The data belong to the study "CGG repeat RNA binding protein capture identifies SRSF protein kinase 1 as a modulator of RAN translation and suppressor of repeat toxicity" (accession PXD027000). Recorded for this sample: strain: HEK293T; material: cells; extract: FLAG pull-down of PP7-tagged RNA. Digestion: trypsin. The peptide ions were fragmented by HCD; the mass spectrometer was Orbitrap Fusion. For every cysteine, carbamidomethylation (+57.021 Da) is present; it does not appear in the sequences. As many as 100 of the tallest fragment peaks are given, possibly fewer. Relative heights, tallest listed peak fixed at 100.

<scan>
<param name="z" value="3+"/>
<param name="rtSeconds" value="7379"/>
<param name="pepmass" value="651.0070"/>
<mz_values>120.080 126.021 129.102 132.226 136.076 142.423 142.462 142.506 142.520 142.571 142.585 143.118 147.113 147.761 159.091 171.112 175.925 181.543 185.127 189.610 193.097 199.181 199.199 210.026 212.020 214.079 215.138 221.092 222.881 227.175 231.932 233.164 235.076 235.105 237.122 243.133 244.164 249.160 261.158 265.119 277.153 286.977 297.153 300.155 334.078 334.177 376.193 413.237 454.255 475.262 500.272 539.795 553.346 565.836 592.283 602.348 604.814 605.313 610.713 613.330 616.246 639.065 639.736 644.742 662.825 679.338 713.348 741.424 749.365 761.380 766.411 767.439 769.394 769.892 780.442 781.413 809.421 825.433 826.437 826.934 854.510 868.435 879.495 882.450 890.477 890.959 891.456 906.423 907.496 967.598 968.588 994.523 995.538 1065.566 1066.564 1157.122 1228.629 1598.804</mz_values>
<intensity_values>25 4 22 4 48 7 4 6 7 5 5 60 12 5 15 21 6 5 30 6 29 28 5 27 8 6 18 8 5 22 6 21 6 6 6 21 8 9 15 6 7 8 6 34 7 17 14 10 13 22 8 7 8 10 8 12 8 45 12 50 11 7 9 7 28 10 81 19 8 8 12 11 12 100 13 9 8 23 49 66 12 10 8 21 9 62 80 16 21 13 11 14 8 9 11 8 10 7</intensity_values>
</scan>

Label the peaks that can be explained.
185.13: y1 +R(+10.01) | 500.27: y4 +LSD | 825.43: y7 +PVE | 539.80: y9²⁺ +SR(+10.01) | 605.31: y10²⁺ +M | 662.83: y11²⁺ +D | 713.35: y12²⁺ +T | 769.89: y13²⁺ +L | 890.96: y15²⁺ +EI | 171.11: b2 +GI | 300.16: b3 +E | 413.24: b4 +I | 826.44: b15²⁺ | 761.38: y13-NH3²⁺ | 882.45: y15-NH3²⁺ | 143.12: a2 | 826.93: b15²⁺+i | 891.46: y15²⁺+i

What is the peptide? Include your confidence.
GIEILTDMSR(+10.01)PVELSDR(+10.01) (confidence 99%)

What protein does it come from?
T-complex protein 1 subunit delta (CCT4, P50991), residues 144 to 160.